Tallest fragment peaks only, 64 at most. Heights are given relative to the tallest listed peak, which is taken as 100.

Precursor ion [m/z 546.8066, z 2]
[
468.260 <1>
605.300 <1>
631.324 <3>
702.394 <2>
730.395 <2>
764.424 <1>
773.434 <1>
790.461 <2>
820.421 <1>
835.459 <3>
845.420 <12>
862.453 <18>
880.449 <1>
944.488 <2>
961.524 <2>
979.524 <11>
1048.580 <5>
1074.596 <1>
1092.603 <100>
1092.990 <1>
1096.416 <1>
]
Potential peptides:
* TRARYVDVL 99%
Modifications: none
Molecular formula: C48H81N15O14
Monoisotopic mass: 1091.6087 Da
Mass error: -9.2 ppm
Explained intensity: 83%
Backbone bonds with an ion: 4 of 8
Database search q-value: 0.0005
Neutral mass: 1091.599 Da
Labelled peaks: 1092.603: parent; 862.453: b7; 845.420: b7-17; 631.324: b5-17; 835.459: y7; 730.395: b6-17; 944.488: b8-17; 961.524: b8; 764.424: y6; 468.260: b4-17

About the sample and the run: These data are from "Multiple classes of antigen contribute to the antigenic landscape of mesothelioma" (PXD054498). Sample organism: Homo sapiens. Conditions of this sample: material: pleural effusion cells; clinical group: epithelioid malignant pleural mesothelioma; extract: HLA class I peptides (W6/32 immunoprecipitation). Measurement was carried out with no protease digestion. The experiment used Bruker Daltonics timsTOF series as its mass spectrometer.